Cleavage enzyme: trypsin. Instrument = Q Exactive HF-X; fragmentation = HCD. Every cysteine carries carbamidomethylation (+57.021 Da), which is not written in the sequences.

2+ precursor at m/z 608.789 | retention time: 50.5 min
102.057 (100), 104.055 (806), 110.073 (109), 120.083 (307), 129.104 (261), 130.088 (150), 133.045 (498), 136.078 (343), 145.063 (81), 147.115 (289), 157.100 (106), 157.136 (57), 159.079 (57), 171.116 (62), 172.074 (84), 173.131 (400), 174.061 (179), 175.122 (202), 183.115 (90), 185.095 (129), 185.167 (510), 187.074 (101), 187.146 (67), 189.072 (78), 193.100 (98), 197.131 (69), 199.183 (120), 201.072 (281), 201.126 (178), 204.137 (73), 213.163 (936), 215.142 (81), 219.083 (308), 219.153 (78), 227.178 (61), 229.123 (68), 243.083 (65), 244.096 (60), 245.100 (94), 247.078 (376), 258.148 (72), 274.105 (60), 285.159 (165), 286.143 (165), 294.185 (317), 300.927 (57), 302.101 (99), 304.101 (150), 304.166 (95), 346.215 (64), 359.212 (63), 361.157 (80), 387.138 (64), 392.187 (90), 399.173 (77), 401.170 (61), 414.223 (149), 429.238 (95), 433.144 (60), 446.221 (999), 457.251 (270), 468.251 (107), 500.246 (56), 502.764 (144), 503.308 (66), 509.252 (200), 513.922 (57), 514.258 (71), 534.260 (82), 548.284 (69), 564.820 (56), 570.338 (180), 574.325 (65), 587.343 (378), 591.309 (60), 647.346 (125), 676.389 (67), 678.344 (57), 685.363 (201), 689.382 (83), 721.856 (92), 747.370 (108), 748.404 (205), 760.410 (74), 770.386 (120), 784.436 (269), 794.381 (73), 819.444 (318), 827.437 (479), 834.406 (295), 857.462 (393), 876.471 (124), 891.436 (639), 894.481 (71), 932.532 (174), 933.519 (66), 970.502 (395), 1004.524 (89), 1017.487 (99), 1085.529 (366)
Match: MDGEVDLYFK (prob. 99%)
Modifications: none
Intensity explained: 32%
Backbone bonds with an ion: 9 of 9
Taxon: Carnobacterium divergens
Identified fragments: Imm-E (102.057), Imm-M (104.055), Imm-F (120.083), y1-H2O (129.104), y1-NH3 (130.088), Imm-Y (136.078), y1 (147.115), a2 (219.083), b2 (247.078), int GEV (286.143), y2 (294.185), int DGE (302.101), b3 (304.101), int DLY (392.187), int DGEV (401.170), b4 (433.144), y3 (457.251), y9-H2O(2+) (534.260), y4 (570.338), y5 (685.363), y6 (784.436), y8 (970.502), y9 (1085.529)
Likely interfering peptide: LVIPM[+15.9949]LTEER [z=2] - y1 (175.122), b2 (213.163), y2 (304.166), y5 (647.346), y6 (794.381), y7 (891.436), y8 (1004.524)